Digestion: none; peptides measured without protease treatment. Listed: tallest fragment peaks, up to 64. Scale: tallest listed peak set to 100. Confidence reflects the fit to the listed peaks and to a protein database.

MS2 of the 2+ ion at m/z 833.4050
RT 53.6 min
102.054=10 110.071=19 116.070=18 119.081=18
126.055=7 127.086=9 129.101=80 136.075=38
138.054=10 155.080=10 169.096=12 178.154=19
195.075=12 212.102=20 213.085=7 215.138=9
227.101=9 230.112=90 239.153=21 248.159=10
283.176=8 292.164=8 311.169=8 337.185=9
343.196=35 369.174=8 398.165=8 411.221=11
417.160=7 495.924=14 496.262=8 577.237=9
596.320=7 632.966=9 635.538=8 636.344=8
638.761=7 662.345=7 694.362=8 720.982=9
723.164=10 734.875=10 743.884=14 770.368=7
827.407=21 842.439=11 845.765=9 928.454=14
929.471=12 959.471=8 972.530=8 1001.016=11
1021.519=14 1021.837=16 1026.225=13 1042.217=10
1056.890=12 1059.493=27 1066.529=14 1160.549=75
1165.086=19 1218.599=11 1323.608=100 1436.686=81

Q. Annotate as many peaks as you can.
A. 248.16 -> y2+; 411.22 -> y3+; 827.41 -> y7+; 928.45 -> y8+; 1059.49 -> y9+; 1160.55 -> y10+; 1323.61 -> y11+; 1436.69 -> y12+; 230.11 -> b2+; 343.20 -> b3+; 102.05 -> y1-H2O+; 212.10 -> b2-H2O+; 213.09 -> b2-NH3+; 292.16 -> internal YK; 136.08 -> Imm-Y

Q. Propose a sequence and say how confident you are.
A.
1. TQLYTMTSSLEYKT, 99%

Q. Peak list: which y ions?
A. y2, y3, y7, y8, y9, y10, y11 and y12.